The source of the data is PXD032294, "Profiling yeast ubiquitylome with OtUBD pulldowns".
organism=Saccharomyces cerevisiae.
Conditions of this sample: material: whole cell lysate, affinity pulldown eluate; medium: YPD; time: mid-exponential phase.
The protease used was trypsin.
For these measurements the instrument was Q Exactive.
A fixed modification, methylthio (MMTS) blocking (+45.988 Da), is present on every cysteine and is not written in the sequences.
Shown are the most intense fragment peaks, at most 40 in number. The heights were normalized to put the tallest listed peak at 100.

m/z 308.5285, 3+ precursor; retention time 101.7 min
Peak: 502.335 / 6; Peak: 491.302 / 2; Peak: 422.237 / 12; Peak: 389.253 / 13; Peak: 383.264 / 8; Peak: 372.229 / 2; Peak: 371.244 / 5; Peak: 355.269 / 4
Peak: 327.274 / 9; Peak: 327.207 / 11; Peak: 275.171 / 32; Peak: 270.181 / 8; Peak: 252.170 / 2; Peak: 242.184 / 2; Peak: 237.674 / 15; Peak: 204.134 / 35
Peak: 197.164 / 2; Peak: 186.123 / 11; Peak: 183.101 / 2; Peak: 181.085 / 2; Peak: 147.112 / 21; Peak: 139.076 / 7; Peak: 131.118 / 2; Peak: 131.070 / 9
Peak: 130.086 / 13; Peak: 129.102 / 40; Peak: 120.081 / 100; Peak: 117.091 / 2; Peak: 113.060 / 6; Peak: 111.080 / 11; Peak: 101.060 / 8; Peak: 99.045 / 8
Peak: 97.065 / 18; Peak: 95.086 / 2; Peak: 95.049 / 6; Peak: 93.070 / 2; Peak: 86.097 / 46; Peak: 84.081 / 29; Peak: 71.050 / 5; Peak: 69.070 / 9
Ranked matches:
1) LKFLQFK (0.85)
2) another sequence or form (0.15)
Molecular formula: C47H74N10O9
Precursor error: -0.4 ppm
Intensity explained: 57%
Cleavages seen: 4 of 6
Protein's organism: Saccharomyces cerevisiae
Residues whose order the peaks leave open: L1-K2, Q5-F6
Assignments:
84.081,K-NH3 immonium
86.097,L/I immonium
120.081,F immonium
129.102,y(1)-H2O
130.086,y(1)-NH3
147.112,y(1)
186.123,b(3)-H2O^2+
242.184,b(2)
371.244,b(3)-H2O
372.229,b(3)-NH3
389.253,b(3)
422.237,y(3)
502.335,b(4)